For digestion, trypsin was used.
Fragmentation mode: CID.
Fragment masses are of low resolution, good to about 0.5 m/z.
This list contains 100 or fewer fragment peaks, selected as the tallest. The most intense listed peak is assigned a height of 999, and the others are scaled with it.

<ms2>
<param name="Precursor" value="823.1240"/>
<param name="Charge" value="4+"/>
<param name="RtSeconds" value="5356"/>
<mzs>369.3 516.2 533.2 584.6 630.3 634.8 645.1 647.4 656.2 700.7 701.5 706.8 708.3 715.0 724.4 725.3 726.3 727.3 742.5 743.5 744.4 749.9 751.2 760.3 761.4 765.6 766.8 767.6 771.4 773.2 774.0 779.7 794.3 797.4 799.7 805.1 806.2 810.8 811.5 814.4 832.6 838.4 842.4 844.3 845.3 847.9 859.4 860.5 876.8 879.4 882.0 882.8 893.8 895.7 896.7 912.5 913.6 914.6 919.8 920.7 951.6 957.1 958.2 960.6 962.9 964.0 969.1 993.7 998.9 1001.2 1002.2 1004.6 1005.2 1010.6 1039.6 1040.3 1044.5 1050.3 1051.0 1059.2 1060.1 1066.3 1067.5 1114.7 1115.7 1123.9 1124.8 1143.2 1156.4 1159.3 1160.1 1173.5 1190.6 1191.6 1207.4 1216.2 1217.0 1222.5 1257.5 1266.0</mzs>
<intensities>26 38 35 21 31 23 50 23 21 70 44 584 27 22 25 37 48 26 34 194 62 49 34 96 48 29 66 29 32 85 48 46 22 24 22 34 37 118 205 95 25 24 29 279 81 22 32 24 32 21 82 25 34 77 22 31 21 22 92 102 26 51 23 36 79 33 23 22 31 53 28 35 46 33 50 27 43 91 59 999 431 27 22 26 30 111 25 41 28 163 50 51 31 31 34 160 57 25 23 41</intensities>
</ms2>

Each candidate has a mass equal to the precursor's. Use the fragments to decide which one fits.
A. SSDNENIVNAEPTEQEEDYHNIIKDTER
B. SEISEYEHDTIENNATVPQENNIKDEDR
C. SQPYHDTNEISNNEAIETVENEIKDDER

A, sequence SSDNENIVNAEPTEQEEDYHNIIKDTER. Count the b and y ions that match: 24 for A, 11 for B and 7 for C.

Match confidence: very high, 99%
What each peak is:
ion	m/z
y17 2+	1059.2
y17 3+	706.8
y18 2+	1123.9
y19 2+	1159.3
y19 3+	773.2
y20 2+	1216.2
y21 3+	844.3
y22 3+	882.0
y23 3+	919.8
b5	533.2
b7	760.3
b8	859.4
b10	1044.5
b11	1173.5
y17-H2O 2+ or y17-NH3 2+	1050.3